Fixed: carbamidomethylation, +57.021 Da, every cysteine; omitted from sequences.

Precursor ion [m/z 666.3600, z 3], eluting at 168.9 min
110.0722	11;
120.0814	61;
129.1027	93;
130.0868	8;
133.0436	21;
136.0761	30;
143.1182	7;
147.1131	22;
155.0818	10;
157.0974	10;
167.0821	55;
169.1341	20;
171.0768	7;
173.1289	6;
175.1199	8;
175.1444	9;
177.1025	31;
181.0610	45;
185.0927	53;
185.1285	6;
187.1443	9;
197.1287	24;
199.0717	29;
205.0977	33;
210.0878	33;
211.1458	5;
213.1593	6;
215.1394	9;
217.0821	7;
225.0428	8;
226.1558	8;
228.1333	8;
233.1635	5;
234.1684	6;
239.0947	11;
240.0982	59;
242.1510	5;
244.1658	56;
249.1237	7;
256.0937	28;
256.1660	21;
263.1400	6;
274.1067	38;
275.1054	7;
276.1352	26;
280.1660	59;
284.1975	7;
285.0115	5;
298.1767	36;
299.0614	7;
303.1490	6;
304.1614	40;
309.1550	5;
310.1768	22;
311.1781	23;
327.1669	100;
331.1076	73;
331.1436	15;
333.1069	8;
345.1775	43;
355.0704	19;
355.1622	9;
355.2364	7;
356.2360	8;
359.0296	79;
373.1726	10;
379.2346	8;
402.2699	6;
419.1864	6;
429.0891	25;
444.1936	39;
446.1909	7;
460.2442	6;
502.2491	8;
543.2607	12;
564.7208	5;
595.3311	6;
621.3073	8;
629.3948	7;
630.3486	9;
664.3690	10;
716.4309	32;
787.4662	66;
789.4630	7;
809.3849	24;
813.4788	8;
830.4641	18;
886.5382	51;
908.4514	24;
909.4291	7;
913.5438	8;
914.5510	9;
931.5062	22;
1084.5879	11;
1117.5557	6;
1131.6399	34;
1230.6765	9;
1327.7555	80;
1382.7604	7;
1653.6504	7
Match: ESGVPSLPVSLTSIKEEPK (confidence 90%)
Elemental formula: C88H149N21O31 | Calculated monoisotopic mass: 1996.0728 Da | Precursor error: -7.3 ppm | From protein: Zinc finger protein 608 (ZNF608, Q9ULD9) | Location: 1278-1296 | Neutral mass: 1996.058 Da | Order not fixed by the main ion series: E1-S2, P5-L7, S10-L11, S13-I14
Fragment matches: {"129.1027": "y1-H2O", "130.0868": "y1-NH3", "147.1131": "y1", "199.0717": "b2-H2O", "217.0821": "b2", "226.1558": "y2-H2O", "244.1658": "y2", "256.0937": "b3-H2O", "274.1067": "b3", "345.1775": "a4", "355.1622": "b4-H2O", "373.1726": "b4", "502.2491": "y4", "630.3486": "y5", "664.3690": "y12++", "830.4641": "y7", "931.5062": "y8", "1131.6399": "y10", "1230.6765": "y11", "1327.7555": "y12"}

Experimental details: organism=Homo sapiens. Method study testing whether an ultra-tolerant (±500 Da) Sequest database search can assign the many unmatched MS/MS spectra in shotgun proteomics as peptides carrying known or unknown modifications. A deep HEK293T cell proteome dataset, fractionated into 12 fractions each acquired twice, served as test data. Sample conditions: strain: HEK293T; material: cells; method: Q Exactive, data-dependent MS/MS. Peptides were produced with trypsin as the protease. Fragmentation mode: HCD.